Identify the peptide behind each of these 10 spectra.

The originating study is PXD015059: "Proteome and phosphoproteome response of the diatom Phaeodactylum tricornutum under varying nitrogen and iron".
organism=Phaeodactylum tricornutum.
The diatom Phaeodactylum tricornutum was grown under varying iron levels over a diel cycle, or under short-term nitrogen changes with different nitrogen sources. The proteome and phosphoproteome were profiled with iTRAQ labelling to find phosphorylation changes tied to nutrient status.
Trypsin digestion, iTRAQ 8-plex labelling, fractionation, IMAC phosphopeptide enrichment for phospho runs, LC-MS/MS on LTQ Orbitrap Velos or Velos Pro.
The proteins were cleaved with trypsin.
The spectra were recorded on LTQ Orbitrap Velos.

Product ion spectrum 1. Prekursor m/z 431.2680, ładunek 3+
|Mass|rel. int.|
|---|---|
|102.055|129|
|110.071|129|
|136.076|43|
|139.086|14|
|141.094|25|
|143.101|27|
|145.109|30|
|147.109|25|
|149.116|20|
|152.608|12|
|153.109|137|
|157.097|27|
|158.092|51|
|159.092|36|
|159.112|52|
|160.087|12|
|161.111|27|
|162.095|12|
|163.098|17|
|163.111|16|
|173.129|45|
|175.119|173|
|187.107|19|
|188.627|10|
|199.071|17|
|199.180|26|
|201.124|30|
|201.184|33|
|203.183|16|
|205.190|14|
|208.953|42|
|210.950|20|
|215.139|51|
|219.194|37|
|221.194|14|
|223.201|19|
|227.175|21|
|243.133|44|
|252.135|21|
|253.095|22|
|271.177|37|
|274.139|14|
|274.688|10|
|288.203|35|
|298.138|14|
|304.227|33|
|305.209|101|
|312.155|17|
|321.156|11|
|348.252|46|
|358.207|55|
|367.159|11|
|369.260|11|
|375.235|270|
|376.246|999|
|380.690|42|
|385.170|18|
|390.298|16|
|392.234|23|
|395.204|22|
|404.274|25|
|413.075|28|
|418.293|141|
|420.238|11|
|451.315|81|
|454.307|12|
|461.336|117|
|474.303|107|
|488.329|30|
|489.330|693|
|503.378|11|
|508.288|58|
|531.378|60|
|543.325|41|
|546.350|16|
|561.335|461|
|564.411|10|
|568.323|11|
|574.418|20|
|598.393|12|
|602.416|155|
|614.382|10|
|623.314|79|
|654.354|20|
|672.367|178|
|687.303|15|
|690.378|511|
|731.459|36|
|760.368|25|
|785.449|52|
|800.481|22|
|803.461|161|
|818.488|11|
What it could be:
  [iTRAQ8plex]-AILESVSLR | 99%
Mods: an iTRAQ 8-plex tag on the N-terminus; Explained intensity: 72%; Protein's organism: Phaeodactylum tricornutum; Order not fixed by the main ion series: none
Fragment annotation: y1 +R (175.12), y2 +L (288.20), y3 +S (375.24), y4 +V (474.30), y5 +S (561.34), y6 +E (690.38), y7 +L (803.46), b1 +[iTRAQ8plex]-A (376.25), b2 +I (489.33), b3 +L (602.42), b4 +E (731.46), b5 +S (818.49), y1-NH3 (158.09), y2-NH3 (271.18), y3-NH3 (358.21), y5-H2O (543.33), y6-H2O (672.37), y7-H2O (785.45), b5-H2O (800.48), a1 (348.25), a2 (461.34), a3 (574.42), internal SV-CO (159.11), internal SL-CO (173.13), internal SV (187.11), internal IL-CO (199.18), internal SL (201.12), internal LE-CO (215.14), internal IL (227.18), internal LE (243.13), internal SVS (274.14), imm E (102.06)

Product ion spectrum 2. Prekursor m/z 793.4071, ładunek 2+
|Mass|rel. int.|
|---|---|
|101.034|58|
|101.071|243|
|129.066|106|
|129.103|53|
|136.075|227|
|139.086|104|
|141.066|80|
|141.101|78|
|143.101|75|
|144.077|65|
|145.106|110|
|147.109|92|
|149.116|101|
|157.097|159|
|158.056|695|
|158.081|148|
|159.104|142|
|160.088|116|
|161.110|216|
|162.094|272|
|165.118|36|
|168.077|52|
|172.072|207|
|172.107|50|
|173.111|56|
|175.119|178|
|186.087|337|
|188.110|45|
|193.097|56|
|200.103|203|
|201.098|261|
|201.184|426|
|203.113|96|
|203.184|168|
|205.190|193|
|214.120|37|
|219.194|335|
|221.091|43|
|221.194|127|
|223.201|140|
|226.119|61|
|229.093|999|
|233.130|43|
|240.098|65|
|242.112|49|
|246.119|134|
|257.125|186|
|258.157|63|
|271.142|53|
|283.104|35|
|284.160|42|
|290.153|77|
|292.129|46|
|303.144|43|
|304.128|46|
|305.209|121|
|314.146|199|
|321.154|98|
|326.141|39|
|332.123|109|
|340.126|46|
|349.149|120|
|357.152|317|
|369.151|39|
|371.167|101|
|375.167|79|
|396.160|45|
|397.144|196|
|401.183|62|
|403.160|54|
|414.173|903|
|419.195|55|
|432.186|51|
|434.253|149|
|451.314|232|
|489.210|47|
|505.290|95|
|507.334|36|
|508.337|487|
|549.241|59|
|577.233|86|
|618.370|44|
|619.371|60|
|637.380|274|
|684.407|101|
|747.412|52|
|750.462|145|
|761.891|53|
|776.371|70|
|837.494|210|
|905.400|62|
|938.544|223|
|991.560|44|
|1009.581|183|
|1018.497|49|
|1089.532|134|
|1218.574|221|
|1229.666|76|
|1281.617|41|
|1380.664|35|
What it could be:
  [iTRAQ8plex]-EALEANGFQM[Oxidation]R | 90%
Mods: an iTRAQ 8-plex tag on the N-terminus and oxidation on M10; Explained intensity: 7%; Protein's organism: Phaeodactylum tricornutum; Order not fixed by the main ion series: A5-M10
Fragment annotation: y1 +R (175.12), b1 +[iTRAQ8plex]-E (434.25), b2 +A (505.29), b3 +L (618.37), b4 +E (747.41), y2-CH4SO (258.16), imm Q (101.07), whole tag (305.21)

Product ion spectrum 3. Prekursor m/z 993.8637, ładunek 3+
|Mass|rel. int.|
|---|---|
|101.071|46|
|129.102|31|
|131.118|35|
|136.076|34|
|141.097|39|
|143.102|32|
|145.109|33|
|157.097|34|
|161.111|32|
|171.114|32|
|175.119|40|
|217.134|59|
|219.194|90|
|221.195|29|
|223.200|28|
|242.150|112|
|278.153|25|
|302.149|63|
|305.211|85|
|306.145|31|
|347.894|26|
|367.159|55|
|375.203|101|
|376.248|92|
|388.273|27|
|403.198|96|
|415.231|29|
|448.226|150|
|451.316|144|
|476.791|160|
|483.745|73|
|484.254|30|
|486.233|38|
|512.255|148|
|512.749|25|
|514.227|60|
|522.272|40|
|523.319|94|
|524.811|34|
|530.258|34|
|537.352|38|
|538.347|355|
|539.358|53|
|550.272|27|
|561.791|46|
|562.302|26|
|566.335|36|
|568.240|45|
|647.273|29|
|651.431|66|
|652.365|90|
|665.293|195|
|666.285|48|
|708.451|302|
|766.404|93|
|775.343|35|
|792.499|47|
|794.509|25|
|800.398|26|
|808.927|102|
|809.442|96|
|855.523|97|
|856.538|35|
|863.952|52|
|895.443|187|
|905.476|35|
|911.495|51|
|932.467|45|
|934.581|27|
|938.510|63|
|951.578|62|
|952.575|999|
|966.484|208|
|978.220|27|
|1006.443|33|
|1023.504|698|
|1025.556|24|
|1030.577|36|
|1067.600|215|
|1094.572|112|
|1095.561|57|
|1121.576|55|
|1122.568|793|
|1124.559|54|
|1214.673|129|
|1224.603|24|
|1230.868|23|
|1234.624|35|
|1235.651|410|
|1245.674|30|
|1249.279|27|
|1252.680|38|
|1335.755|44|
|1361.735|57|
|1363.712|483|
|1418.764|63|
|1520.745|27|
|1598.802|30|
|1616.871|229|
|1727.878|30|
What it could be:
  [iTRAQ8plex]-AFENEAGVIQPTGFFDPFGLSK[iTRAQ8plex] | 99%
Mods: an iTRAQ 8-plex tag on the N-terminus and an iTRAQ 8-plex tag on K22; Explained intensity: 72%; Protein's organism: Phaeodactylum tricornutum; Order not fixed by the main ion series: P11-T12
Fragment annotation: y1 +K[iTRAQ8plex] (451.32), y2 +S (538.35), y3 +L (651.43), y4 +G (708.45), y5 +F (855.52), y6 +P (952.58), y6++ (476.79), y7 +D (1067.60), y8 +F (1214.67), y9 +F (1361.74), y10 +G (1418.76), y12 +PT (1616.87), y12++ (808.93), b1 +[iTRAQ8plex]-A (376.25), b2 +F (523.32), b3 +E (652.37), b4 +N (766.40), b5 +E (895.44), b6 +A (966.48), b7 +G (1023.50), b8 +V (1122.57), b9 +I (1235.65), b10 +Q (1363.71), y13-NH3 (1727.88), y13-H2O++ (863.95), a8 (1094.57), internal GV-CO (129.10), internal GV (157.10), internal GL (171.11), internal IQ (242.15), internal PFG (302.15), internal TGF (306.15), internal PTGF (403.20), internal PFGL (415.23), internal PTGFFD (665.29), imm Q (101.07), whole tag (305.21)

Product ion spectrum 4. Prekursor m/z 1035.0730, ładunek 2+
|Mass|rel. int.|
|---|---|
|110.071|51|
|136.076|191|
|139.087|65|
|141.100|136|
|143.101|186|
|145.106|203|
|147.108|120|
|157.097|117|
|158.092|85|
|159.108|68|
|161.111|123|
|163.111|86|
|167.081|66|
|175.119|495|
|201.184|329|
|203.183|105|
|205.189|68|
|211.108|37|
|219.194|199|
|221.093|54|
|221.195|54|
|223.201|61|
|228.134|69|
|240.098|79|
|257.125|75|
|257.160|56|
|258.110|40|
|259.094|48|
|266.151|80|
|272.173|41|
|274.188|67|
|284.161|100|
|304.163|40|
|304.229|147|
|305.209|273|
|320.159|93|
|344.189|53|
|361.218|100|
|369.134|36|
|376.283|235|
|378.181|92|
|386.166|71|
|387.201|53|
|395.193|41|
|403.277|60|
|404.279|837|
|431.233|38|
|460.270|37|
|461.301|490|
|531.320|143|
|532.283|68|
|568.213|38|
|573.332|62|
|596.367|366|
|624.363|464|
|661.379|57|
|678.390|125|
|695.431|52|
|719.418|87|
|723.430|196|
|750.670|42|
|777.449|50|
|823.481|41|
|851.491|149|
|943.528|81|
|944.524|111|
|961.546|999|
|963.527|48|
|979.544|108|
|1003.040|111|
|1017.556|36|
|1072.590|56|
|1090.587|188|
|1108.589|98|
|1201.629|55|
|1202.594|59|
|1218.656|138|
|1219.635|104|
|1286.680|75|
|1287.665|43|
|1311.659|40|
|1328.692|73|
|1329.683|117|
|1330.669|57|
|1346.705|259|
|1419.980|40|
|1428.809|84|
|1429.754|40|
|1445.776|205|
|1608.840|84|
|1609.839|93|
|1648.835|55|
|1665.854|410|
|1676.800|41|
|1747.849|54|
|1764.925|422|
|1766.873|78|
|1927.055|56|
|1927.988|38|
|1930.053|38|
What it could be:
  [iTRAQ8plex]-VGYVQQEPSVFGLSVR | 99%
Mods: an iTRAQ 8-plex tag on the N-terminus; Explained intensity: 64%; Protein's organism: Phaeodactylum tricornutum; Order not fixed by the main ion series: P8-S9, G12-L13
Fragment annotation: y1 +R (175.12), y2 +V (274.19), y3 +S (361.22), y5 +GL (531.32), y6 +F (678.39), y7 +V (777.45), y9 +PS (961.55), y10 +E (1090.59), y11 +Q (1218.66), y12 +Q (1346.71), y13 +V (1445.78), y14 +Y (1608.84), y15 +G (1665.85), b1 +[iTRAQ8plex]-V (404.28), b2 +G (461.30), b3 +Y (624.36), b4 +V (723.43), b5 +Q (851.49), b6 +Q (979.54), b7 +E (1108.59), y1-NH3 (158.09), y2-NH3 (257.16), y3-NH3 (344.19), y9-H2O (943.53), y9-NH3 (944.52), y10-H2O (1072.59), y11-NH3 (1201.63), y12-H2O (1328.69), y12-NH3 (1329.68), y15-NH3 (1648.84), a1 (376.28), a3 (596.37), internal GY (221.09), internal VQ (228.13), internal QE-H2O (240.10), internal QQ (257.13), internal QE (258.11), internal PSV-H2O (266.15), internal PSV (284.16), internal VFG (304.16), internal GYV (320.16), internal QQE (386.17), imm Y (136.08), whole tag (305.21), y14 M+1 (1609.84)

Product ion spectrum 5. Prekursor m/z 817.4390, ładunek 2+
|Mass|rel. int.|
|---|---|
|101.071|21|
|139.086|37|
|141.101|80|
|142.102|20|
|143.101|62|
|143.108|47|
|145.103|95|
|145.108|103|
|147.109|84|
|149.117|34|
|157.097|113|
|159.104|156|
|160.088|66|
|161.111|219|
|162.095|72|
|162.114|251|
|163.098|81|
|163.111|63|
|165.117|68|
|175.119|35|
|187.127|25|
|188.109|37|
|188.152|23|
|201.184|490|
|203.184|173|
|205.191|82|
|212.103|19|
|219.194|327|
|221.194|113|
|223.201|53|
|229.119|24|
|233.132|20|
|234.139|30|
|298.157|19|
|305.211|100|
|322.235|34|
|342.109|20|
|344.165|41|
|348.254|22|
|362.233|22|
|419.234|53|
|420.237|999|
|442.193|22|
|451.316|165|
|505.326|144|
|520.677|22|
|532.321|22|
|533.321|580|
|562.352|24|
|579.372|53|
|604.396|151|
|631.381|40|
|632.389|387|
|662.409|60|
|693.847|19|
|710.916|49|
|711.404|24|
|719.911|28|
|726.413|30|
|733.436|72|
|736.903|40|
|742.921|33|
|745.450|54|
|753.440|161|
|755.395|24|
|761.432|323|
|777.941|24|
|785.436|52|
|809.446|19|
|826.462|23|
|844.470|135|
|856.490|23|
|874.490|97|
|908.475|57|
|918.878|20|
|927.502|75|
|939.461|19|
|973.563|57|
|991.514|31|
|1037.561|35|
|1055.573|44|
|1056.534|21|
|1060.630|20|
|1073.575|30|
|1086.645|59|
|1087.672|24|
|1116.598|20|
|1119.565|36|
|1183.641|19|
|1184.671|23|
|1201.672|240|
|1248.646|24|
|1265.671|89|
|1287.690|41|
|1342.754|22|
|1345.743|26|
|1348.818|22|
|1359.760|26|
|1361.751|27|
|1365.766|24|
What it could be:
  [iTRAQ8plex]-DLVEM[Oxidation]M[Oxidation]QK[iTRAQ8plex] | 99%
Mods: an iTRAQ 8-plex tag on the N-terminus, oxidation on M5, oxidation on M6 and an iTRAQ 8-plex tag on K8; Explained intensity: 40%; Protein's organism: Phaeodactylum tricornutum; Order not fixed by the main ion series: none
Fragment annotation: y1 +K[iTRAQ8plex] (451.32), y2 +Q (579.37), y3 +M[Oxidation] (726.41), b1 +[iTRAQ8plex]-D (420.24), b2 +L (533.32), b3 +V (632.39), b4 +E (761.43), y2-NH3 (562.35), y3-CH4SO (662.41), y4-CH4SO (809.45), y6-CH4SO (1037.56), b5-CH4SO (844.47), b7-CH4SO (1119.57), a2 (505.33), a3 (604.40), a4 (733.44), parent-CH4SO++ (785.44), imm Q (101.07), whole tag (305.21)

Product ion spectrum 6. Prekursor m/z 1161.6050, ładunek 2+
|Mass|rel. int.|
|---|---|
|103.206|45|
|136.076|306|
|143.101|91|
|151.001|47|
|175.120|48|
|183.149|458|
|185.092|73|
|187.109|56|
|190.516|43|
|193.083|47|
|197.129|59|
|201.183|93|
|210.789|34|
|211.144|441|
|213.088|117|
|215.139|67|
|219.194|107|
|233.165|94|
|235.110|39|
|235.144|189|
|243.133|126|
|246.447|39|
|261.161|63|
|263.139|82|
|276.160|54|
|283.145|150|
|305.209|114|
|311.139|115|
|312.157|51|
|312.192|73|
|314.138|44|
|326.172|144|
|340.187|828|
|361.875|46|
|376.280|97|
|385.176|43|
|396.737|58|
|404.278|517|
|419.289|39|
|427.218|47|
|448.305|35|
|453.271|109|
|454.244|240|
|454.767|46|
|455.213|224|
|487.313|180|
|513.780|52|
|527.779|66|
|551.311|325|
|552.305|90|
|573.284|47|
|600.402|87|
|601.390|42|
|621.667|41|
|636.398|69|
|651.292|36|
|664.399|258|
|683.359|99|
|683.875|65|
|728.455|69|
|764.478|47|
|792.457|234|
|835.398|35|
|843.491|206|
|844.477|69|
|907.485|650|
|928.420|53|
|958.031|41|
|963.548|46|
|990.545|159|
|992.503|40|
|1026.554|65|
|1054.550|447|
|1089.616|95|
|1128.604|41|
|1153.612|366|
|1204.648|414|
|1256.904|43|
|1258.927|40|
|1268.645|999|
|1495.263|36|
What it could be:
  [iTRAQ8plex]-VM[Oxidation]IQDFVDPLELFYVSS | 99%
Mods: an iTRAQ 8-plex tag on the N-terminus and oxidation on M2; Explained intensity: 60%; Protein's organism: Phaeodactylum tricornutum; Order not fixed by the main ion series: P9-F13, Y14-V15
Fragment annotation: y2 +SS (193.08), y4 +YV (455.21), b1 +[iTRAQ8plex]-V (404.28), b2 +M[Oxidation] (551.31), b3 +I (664.40), b4 +Q (792.46), b5 +D (907.49), b6 +F (1054.55), b7 +V (1153.61), b8 +D (1268.65), b2-CH4SO (487.31), b3-CH4SO (600.40), b4-CH4SO (728.46), b5-CH4SO (843.49), b7-CH4SO (1089.62), b8-CH4SO (1204.65), a1 (376.28), a3 (636.40), a6 (1026.55), internal VDP (312.16), internal DPL (326.17), internal PLE (340.19), internal PLEL (453.27), imm Y (136.08), whole tag (305.21)

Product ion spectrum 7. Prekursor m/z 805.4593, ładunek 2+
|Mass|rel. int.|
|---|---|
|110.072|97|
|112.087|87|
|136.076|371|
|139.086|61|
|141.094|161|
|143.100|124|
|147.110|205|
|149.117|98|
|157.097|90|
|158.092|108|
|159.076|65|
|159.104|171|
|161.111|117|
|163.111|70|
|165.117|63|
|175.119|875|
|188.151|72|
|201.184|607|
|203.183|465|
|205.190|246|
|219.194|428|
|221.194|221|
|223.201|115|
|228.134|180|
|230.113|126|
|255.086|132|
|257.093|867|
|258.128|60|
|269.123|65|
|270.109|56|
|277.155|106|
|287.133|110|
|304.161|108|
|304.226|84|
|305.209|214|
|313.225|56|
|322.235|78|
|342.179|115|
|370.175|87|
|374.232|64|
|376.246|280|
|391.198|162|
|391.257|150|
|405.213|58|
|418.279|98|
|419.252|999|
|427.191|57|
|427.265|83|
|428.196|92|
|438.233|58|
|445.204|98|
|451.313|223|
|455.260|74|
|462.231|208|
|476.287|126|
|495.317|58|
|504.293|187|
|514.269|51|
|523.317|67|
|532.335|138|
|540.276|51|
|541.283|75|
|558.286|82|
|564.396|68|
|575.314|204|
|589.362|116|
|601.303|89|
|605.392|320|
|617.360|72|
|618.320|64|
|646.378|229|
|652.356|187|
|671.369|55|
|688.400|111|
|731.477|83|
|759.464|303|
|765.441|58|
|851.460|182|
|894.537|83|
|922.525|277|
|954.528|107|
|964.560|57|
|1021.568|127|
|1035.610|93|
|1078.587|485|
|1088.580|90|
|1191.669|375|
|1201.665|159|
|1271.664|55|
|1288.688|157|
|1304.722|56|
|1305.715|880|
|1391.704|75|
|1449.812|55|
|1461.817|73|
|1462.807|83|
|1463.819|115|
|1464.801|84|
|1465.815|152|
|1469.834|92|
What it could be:
  [iTRAQ8plex]-NLGGLYIIGTER | 99%
Mods: an iTRAQ 8-plex tag on the N-terminus; Explained intensity: 38%; Protein's organism: Phaeodactylum tricornutum; Order not fixed by the main ion series: none
Fragment annotation: y1 +R (175.12), y2 +E (304.16), y3 +T (405.21), y4 +G (462.23), y5 +I (575.31), y6 +I (688.40), y7 +Y (851.46), y9 +GL (1021.57), y10 +G (1078.59), y11 +L (1191.67), b1 +[iTRAQ8plex]-N (419.25), b2 +L (532.34), b3 +G (589.36), b4 +G (646.38), b5 +L (759.46), b6 +Y (922.53), b7 +I (1035.61), y1-NH3 (158.09), y2-NH3 (287.13), y4-NH3 (445.20), y5-NH3 (558.29), y6-NH3 (671.37), a1 (391.26), a6 (894.54), internal LGG (228.13), internal GGLY (391.20), imm R-NH3 (112.09), imm Y (136.08)

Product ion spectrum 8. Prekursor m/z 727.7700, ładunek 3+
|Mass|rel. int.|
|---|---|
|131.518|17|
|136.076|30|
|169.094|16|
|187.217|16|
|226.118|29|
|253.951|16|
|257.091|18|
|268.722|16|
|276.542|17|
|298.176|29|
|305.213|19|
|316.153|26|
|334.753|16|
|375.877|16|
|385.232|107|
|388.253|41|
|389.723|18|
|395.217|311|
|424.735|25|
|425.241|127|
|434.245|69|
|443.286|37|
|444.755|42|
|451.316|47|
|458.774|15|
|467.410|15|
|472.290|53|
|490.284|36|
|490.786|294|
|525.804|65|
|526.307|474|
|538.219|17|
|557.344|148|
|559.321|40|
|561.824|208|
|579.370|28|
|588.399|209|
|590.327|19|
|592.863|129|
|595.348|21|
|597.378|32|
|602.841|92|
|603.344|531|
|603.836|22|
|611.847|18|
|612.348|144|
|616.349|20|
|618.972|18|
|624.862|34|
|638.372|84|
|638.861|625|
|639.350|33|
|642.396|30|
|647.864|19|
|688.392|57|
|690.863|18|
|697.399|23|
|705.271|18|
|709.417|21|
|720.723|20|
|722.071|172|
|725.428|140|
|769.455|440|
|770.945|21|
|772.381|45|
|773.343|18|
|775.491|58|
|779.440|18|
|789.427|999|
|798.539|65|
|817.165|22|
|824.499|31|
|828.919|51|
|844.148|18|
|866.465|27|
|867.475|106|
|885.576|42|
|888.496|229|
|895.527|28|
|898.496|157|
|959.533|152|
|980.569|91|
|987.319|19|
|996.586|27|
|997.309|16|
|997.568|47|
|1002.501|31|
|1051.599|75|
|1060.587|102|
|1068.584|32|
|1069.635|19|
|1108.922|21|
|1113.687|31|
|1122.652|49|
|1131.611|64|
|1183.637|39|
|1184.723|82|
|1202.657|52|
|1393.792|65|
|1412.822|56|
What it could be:
  [iTRAQ8plex]-LGIPLSIDAVEPLSPSLR | 90%
Mods: an iTRAQ 8-plex tag on the N-terminus; Explained intensity: 19%; Protein's organism: Phaeodactylum tricornutum; Order not fixed by the main ion series: L1-I3, P4-L5, P12-L13, P15-R18
Fragment annotation: y4 (472.29), y5 +S (559.32), y7 +PL (769.46), y7++ (385.23), y8 +E (898.50), y9 +V (997.57), y10 +A (1068.58), y11 +D (1183.64), b3 +[iTRAQ8plex]-LGI (588.40), b5 +PL (798.54), b6 +S (885.58), b8 +ID (1113.69), b9 +A (1184.72), b11 +VE (1412.82), y9-H2O++ (490.28), y10-NH3 (1051.60), y10-H2O++ (525.80), whole tag (305.21)

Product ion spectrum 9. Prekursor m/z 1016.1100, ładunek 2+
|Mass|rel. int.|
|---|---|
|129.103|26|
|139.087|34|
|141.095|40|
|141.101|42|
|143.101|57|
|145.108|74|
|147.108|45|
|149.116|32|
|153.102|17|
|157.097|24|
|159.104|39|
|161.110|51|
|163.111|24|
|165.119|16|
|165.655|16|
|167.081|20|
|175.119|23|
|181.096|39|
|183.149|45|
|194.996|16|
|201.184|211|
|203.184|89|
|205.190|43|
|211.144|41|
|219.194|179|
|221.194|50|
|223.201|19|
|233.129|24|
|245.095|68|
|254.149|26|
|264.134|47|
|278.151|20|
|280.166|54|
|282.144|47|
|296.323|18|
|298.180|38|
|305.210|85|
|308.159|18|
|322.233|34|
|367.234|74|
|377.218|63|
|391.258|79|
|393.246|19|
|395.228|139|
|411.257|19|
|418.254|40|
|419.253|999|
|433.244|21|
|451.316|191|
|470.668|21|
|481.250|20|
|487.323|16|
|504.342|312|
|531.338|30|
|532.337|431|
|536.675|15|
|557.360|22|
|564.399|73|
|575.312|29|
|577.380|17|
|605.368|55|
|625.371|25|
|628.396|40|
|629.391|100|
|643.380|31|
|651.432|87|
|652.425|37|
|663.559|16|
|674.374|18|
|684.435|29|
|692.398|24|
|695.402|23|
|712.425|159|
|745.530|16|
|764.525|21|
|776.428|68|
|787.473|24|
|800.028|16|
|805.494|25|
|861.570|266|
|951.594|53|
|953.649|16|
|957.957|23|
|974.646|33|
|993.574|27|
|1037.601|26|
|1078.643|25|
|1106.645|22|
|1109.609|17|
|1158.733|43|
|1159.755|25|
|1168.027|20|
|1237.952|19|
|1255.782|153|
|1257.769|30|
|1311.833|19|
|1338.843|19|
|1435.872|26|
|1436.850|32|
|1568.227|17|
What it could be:
  [iTRAQ8plex]-NLPM[Oxidation]PPSLPLSLK[iTRAQ8plex] | 99%
Mods: an iTRAQ 8-plex tag on the N-terminus, oxidation on M4 and an iTRAQ 8-plex tag on K13; Explained intensity: 59%; Protein's organism: Phaeodactylum tricornutum; Order not fixed by the main ion series: none
Fragment annotation: y1 +K[iTRAQ8plex] (451.32), y2 +L (564.40), y3 +S (651.43), y4 +L (764.53), y5 +P (861.57), y6 +L (974.65), y7++ +S (531.34), y8 +P (1158.73), y9 +P (1255.78), y9++ (628.40), b1 +[iTRAQ8plex]-N (419.25), b2 +L (532.34), b3 +P (629.39), b4 +M[Oxidation] (776.43), y11-CH4SO (1435.87), b4-CH4SO (712.43), b8-CH4SO (1106.65), a1 (391.26), a2 (504.34), internal LP-CO (183.15), internal LP (211.14), internal PM[Oxidation] (245.10), internal PPS-H2O (264.13), internal PPS (282.14), internal PPSL (395.23), internal SLPL (411.26), whole tag (305.21)

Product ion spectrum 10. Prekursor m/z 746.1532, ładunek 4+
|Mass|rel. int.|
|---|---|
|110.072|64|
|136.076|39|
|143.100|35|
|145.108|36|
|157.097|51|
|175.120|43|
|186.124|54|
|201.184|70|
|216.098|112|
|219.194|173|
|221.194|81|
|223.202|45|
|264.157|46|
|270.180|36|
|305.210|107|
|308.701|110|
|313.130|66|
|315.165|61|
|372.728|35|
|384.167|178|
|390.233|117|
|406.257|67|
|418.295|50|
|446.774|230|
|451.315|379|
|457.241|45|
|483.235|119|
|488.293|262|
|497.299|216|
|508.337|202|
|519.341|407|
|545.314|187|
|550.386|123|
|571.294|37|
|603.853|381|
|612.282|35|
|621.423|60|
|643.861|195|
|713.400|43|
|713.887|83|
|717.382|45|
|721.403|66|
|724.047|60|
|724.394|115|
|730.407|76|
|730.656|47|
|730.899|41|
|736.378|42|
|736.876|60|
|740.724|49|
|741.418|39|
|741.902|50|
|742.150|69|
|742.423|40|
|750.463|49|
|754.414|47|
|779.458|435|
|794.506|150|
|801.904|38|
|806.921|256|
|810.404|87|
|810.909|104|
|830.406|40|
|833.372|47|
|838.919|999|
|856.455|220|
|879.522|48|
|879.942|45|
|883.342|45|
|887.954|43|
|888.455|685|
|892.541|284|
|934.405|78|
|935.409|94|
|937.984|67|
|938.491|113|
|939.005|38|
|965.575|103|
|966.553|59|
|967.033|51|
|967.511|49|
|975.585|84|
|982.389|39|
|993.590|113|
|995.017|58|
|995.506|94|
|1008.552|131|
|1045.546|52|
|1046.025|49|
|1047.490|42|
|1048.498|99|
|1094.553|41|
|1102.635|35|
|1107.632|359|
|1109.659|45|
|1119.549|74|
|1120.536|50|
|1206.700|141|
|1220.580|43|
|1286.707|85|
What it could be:
  [iTRAQ8plex]-TLPYLTNVVGEGM[Oxidation]PSHGNPFVK[iTRAQ8plex] | 99%
Mods: an iTRAQ 8-plex tag on the N-terminus, oxidation on M13 and an iTRAQ 8-plex tag on K22; Explained intensity: 56%; Protein's organism: Phaeodactylum tricornutum; Order not fixed by the main ion series: P3-Y4, E11-G12, P14-S15, G17-N18, P19-F20
Fragment annotation: y1 +K[iTRAQ8plex] (451.32), y2 +V (550.39), y4 +PF (794.51), y6 +GN (965.58), y7 +H (1102.64), y9 +PS (1286.71), y9++ (643.86), y10++ +M[Oxidation] (717.38), y12++ +EG (810.40), y13++ +G (838.92), y14++ +V (888.46), y15++ +V (937.98), y16++ +N (995.02), y17++ +T (1045.55), b1 +[iTRAQ8plex]-T (406.26), b2 +L (519.34), b4 +PY (779.46), b5 +L (892.54), b6 +T (993.59), b7 +N (1107.63), b8 +V (1206.70), b18++ (1094.55), y11-H2O++ (736.88), y12-NH3++ (801.90), y13-CH4SO++ (806.92), y13-NH3++ (830.41), y14-CH4SO++ (856.46), y14-NH3++ (879.94), b6-H2O (975.59), parent-NH3++++ (741.90), internal VG (157.10), internal TN (216.10), internal TNV (315.17), imm H (110.07), imm Y (136.08), whole tag (305.21), parent-NH3++++ M+1 (742.15), y12++ M+1 (810.91), y15++ M+1 (938.49)